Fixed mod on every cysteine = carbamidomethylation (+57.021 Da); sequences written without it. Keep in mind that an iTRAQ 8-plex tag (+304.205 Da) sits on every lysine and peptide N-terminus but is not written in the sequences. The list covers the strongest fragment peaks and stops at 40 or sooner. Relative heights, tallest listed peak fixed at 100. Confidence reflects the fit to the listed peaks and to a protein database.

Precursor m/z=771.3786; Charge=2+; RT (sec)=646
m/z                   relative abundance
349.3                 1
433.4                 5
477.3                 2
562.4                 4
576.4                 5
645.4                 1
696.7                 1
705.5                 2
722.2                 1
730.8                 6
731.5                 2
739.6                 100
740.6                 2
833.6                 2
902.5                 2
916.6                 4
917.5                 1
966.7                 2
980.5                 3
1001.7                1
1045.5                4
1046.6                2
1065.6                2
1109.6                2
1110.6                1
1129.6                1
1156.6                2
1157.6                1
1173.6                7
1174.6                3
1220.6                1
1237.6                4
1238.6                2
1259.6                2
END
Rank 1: QEM(+15.99)QEVQSSR
P(correct): 90%
Alternatives: none
Elemental formula: C54[13C]7H104N19[15N]O24S; Backbone bonds with an ion: 5 of 9; Protein: Heterogeneous nuclear ribonucleoproteins A2/B1 (Hnrnpa2b1, A7VJC2); Residues: 191-200; Residues whose order the peaks leave open: M3-E5, S8-R10
Fragment annotation: 433.4 [b1+], 576.4 [y5+], 562.4 [b2+], 980.5 [y8+], 1109.6 [y9+], 966.7 [b5+], 1065.6 [b6+], 477.3 [y4+], 349.3 [y3+], 1110.6 [y9+ M+1]

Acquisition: The sample material stems from Rattus rattus. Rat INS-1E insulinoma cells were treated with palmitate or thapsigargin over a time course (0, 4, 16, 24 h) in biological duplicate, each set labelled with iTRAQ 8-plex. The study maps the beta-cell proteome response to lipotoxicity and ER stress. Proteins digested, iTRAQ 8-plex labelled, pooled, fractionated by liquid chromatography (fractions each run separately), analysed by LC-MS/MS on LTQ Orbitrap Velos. The sample: material: INS-1E insulinoma cells; strain: INS-1E. Proteins were subjected to digestion with trypsin. Instrument = LTQ Orbitrap Velos; fragmentation = CID. Fragment masses are of low resolution, good to about 0.5 m/z.